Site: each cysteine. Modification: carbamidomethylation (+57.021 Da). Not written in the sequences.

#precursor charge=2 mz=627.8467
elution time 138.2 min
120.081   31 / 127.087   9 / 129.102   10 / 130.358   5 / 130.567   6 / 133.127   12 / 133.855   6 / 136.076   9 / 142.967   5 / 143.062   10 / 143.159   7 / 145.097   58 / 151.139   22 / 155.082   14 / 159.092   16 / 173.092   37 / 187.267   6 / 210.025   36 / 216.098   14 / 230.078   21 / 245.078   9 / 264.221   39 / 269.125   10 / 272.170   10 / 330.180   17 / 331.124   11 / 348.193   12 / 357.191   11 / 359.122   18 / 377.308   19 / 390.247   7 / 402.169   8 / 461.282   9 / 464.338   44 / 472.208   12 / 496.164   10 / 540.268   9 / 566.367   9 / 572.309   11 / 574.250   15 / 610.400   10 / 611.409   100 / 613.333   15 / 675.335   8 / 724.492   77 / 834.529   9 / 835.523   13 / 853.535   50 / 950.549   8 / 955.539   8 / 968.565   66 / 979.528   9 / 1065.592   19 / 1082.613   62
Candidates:
1) ATNDEIFSILK[Label:2H(4)] [0.99]
Matched intensity: 74%
Protein: Nuclear cap-binding protein subunit 1 (NCBP1, Q09161)
Organism: Homo sapiens
Neutral mass: 1253.679 Da
Stretches of unproven order: A1-T2
Peaks accounted for: 120.081: imm F; 133.127: y1-H2O; 145.097: a2; 151.139: y1; 155.082: b2-H2O; 173.092: b2; 216.098: internal-TN; 230.078: internal-ND; 245.078: internal-DE; 264.221: y2; 269.125: b3-H2O; 330.180: internal-IFS-H2O; 331.124: internal-TND; 348.193: internal-IFS; 359.122: internal-NDE; 377.308: y3; 402.169: b4; 464.338: y4; 472.208: internal-NDEI; 611.409: y5; 724.492: y6; 835.523: y7-H2O; 853.535: y7; 950.549: y8-H2O; 968.565: y8; 1065.592: y9-NH3; 1082.613: y9

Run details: The material is from Homo sapiens. Triplex SILAC HEK293T, PP7-tagged RNA baits captured with PCP-3xFLAG on M2 FLAG beads; on-bead DTT reduction and trypsin digestion; 50 cm PepMap C18 nano-LC, 180 min gradient; Orbitrap Fusion. Proteins were cut into peptides with trypsin. Setup: Orbitrap Fusion, HCD.